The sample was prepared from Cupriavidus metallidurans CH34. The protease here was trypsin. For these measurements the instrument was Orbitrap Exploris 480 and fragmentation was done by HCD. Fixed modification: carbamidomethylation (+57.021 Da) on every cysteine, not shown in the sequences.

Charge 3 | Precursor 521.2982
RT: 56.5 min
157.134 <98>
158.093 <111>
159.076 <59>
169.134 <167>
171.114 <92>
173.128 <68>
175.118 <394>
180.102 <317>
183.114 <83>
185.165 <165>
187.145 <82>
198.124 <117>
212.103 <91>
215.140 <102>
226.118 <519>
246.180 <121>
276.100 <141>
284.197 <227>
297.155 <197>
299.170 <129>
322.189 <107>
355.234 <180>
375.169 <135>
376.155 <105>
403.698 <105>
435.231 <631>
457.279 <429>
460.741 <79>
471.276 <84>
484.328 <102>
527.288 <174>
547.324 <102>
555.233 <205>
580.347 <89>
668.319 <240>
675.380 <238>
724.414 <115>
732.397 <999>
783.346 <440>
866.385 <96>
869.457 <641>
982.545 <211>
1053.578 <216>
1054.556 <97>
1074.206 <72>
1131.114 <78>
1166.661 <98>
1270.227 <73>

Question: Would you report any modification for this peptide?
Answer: No modification to report.

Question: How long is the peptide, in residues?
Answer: It contains 16 residues.

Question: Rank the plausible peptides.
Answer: PQAVIAIHGGAGTITR (99%)

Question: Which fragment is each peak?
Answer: 158.09 y1-NH3, 159.08 int GT, 171.11 int AV, 175.12 y1, 187.15 int TI-CO, 198.12 a2, 215.14 int TI, 226.12 b2, 284.20 int AVI, 297.16 b3, 299.17 int QAV, 322.19 int AIH, 355.23 int AVIA, 435.23 y9++, 527.29 y11++, 547.32 y5, 580.35 b6, 675.38 y7, 732.40 y8, 869.46 y9, 982.55 y10, 1053.58 y11, 1166.66 y12
Probably mixed in: LM(ox)DLGCYR (2+, m/z 522.24): 376.16 b3, 555.23 y4, 668.32 y5, 783.35 y6